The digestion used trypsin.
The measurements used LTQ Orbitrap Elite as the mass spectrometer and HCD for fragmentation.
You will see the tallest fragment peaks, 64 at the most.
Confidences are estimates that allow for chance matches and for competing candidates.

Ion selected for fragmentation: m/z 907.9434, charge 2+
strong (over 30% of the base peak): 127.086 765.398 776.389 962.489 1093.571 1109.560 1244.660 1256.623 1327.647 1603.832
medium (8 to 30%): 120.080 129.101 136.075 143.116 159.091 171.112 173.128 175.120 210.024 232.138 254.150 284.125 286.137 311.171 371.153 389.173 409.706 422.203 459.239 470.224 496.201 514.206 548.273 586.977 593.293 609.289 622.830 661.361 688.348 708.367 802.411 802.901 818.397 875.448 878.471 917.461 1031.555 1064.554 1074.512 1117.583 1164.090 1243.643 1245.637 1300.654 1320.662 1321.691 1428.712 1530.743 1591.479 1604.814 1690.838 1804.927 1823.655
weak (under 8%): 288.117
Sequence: VADTTAFFSVDISQGTR (confident)
Calculated mass: 1813.8846 Da | Share of listed intensity explained: 42% | Order not shown by the fragments: V1-A2, S13-T16
Annotated peaks: {"immonium F": 120.080, "a2": 143.116, "b2": 171.112, "y1": 175.120, "b3": 286.137, "internal ADT": 288.117, "b5-H2O": 470.224, "y5": 548.273, "y6": 661.361, "y14²⁺": 765.398, "y7": 776.389, "y8": 875.448, "y9": 962.489, "y10": 1109.560, "y11": 1256.623, "y12": 1327.647, "y13": 1428.712}